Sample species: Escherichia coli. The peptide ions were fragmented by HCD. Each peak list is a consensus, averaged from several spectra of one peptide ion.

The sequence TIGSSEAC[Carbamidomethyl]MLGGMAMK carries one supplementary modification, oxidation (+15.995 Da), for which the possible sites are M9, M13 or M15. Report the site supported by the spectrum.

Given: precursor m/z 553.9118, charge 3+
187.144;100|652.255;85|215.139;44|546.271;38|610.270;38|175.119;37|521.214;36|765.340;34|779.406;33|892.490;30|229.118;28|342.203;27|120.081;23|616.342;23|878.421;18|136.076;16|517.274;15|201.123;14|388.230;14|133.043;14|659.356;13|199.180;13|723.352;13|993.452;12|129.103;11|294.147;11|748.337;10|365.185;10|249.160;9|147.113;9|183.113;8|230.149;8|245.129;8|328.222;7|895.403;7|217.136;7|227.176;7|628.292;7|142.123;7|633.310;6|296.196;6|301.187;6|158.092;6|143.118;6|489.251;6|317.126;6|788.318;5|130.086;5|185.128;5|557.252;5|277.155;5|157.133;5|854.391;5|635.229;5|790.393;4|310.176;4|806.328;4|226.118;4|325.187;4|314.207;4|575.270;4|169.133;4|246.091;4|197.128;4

The fragment evidence, y2 at 294.147 and y3 at 365.185, agrees with M15 but not with M13. M15, not M9, is consistent with y2 at 294.147, y6 at 610.270 and y7 at 723.352. site: M15 | peptide: TIGSSEAC[Carbamidomethyl]MLGGMAM[Oxidation]K.

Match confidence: 98%
Explained peaks:
a2: 187.144
b2: 215.139
y6-CH4SO: 546.271
y6: 610.270
C(cam) immonium: 133.043
y7-CH4SO: 659.356
y7: 723.352
y1-H2O: 129.103
y2: 294.147
y3: 365.185
y1: 147.113
y2-CH4SO: 230.149
b7-H2O: 628.292
y3-CH4SO: 301.187
y5-CH4SO: 489.251
int. GGMA: 317.126
b8-H2O: 788.318
y1-NH3: 130.086
b6-H2O: 557.252
y8: 854.391
y8-CH4SO: 790.393
b8: 806.328
b6: 575.270
int. GGM: 246.091
b2-H2O: 197.128